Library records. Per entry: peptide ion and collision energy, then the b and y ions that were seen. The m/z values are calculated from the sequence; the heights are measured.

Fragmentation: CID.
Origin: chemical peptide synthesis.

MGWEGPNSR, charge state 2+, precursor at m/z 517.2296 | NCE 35
{175.1190, 2} [y1];{189.0692, 2} [b2];{262.1510, 5} [y2];{375.1485, 28} [b3];{376.1939, 31} [y3];{423.1987, 38} [y7++];
{451.7094, 4} [y8++];{473.2467, 26} [y4];{504.1911, 49} [b4];{530.2681, 100} [y5];{561.2126, 9} [b5];{658.2654, 16} [b6];
{659.3107, 53} [y6];{772.3083, 3} [b7];{845.3900, 8} [y7];{902.4115, 20} [y8]

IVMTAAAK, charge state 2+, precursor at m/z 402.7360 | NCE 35
{213.1598, 30} [b2];{344.2002, 2} [b3];{360.2242, 1} [y4];{461.2718, 6} [y5];{592.3123, 100} [y6];{691.3807, 6} [y7]

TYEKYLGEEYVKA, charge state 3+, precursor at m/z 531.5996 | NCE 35
{218.1499, 4} [y2];{240.6445, 2} [y4++];{265.1183, 14} [b2];{317.2183, 4} [y3];{343.1632, 4} [b5++];{369.6871, 1} [y6++];
{394.1609, 3} [b3];{398.1978, 3} [y7++];{399.7053, 3} [b6++];{428.2160, 6} [b7++];{454.7398, 5} [y8++];{480.2816, 15} [y4];
{492.7373, 18} [b8++];{522.2559, 25} [b4];{557.2586, 9} [b9++];{600.3190, 15} [y10++];{609.3243, 23} [y5];{638.7902, 5} [b10++];
{664.8403, 100} [y11++];{685.3192, 3} [b5];{688.3245, 8} [b11++];{738.3668, 8} [y6];{746.3719, 20} [y12++];{752.3719, 4} [b12++];
{795.3883, 10} [y7];{798.4033, 5} [b6];{855.4247, 3} [b7];{984.4673, 2} [b8];{1071.5356, 2} [y9];{1113.5099, 1} [b9]

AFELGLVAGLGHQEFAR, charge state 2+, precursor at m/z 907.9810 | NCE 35
{348.1554, 2} [b3];{393.2245, 5} [y3];{461.2395, 1} [b4];{507.7594, 1} [y9++];{518.2609, 5} [b5];{522.2671, 6} [y4];
{543.2780, 2} [y10++];{583.3218, 1} [b12++];{592.8122, 4} [y11++];{631.3450, 14} [b6];{649.3542, 5} [y12++];{650.3256, 16} [y5];
{677.8649, 11} [y13++];{730.4134, 13} [b7];{734.4070, 20} [y14++];{787.3846, 21} [y6];{798.9283, 10} [y15++];{801.4505, 13} [b8];
{844.4060, 67} [y7];{858.4720, 11} [b9];{872.4625, 5} [y16++];{957.4901, 16} [y8];{971.5560, 7} [b10];{1014.5115, 85} [y9];
{1028.5775, 4} [b11];{1085.5487, 100} [y10];{1165.6365, 10} [b12];{1184.6171, 46} [y11];{1293.6949, 8} [b13];{1297.7012, 9} [y12];
{1354.7227, 18} [y13];{1422.7375, 7} [b14];{1467.8066, 4} [y14];{1569.8060, 4} [b15];{1640.8431, 7} [b16]

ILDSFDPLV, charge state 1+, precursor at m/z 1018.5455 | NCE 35
{328.2231, 9} [y3];{342.2024, 5} [b3];{429.2344, 4} [b4];{443.2500, 14} [y4];{576.3028, 7} [b5];{590.3184, 2} [y5];
{677.3505, 3} [y6];{691.3297, 100} [b6];{788.3825, 8} [b7];{792.3774, 8} [y7];{901.4666, 72} [b8];{905.4615, 1} [y8]

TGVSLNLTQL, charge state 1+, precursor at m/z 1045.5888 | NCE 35
{458.2609, 5} [b5];{474.2922, 1} [y4];{572.3038, 6} [b6];{588.3351, 9} [y5];{685.3879, 14} [b7];{701.4192, 24} [y6];
{786.4356, 24} [b8];{788.4512, 28} [y7];{887.5197, 5} [y8];{914.4942, 100} [b9]

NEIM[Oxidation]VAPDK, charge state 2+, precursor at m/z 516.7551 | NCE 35
{244.0928, 37} [b2];{262.1397, 3} [y2];{338.6703, 3} [y6++];{357.1768, 31} [b3];{359.1925, 79} [y3];{395.2124, 16} [y7++];
{430.2296, 46} [y4];{459.7337, 3} [y8++];{504.2122, 14} [b4];{529.2980, 21} [y5];{603.2807, 23} [b5];{674.3178, 43} [b6];
{676.3334, 69} [y6];{771.3705, 2} [b7];{789.4175, 100} [y7];{886.3975, 3} [b8];{918.4601, 1} [y8]

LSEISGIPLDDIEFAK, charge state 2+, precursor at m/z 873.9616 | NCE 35
{330.1660, 2} [b3];{443.2500, 2} [b4];{494.2609, 1} [y4];{587.3035, 8} [b6];{700.3876, 23} [b7];{722.3719, 1} [y6];
{1047.5356, 100} [y9];{1160.6198, 3} [y10];{1217.6412, 9} [y11];{1304.6732, 9} [y12];{1417.7573, 1} [y13];{1600.8104, 1} [b15]

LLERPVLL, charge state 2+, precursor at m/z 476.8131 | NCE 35
{227.1754, 23} [b2];{245.1860, 14} [y2];{354.7238, 4} [b6++];{356.2180, 3} [b3];{363.7291, 4} [y6++];{411.2658, 100} [b7++];
{420.2711, 12} [y7++];{441.3072, 11} [y4];{512.3191, 10} [b4];{597.4083, 10} [y5];{708.4403, 32} [b6];{726.4509, 73} [y6];
{821.5244, 46} [b7];{839.5349, 4} [y7]

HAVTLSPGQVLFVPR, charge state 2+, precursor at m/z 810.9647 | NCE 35
{272.1717, 7} [y2];{308.1717, 7} [b3];{371.2401, 5} [y3];{409.2194, 5} [b4];{518.3085, 6} [y4];{522.3035, 20} [b5];
{609.3355, 30} [b6];{631.3926, 5} [y5];{706.3882, 1} [b7];{730.4610, 3} [y6];{858.5196, 1} [y7];{891.4683, 2} [b9];
{915.5411, 4} [y8];{990.5367, 5} [b10];{1012.5938, 100} [y9];{1099.6259, 84} [y10];{1103.6207, 6} [b11];{1212.7100, 21} [y11];
{1250.6892, 11} [b12];{1313.7576, 49} [y12];{1349.7576, 17} [b13];{1412.8260, 39} [y13];{1483.8632, 4} [y14]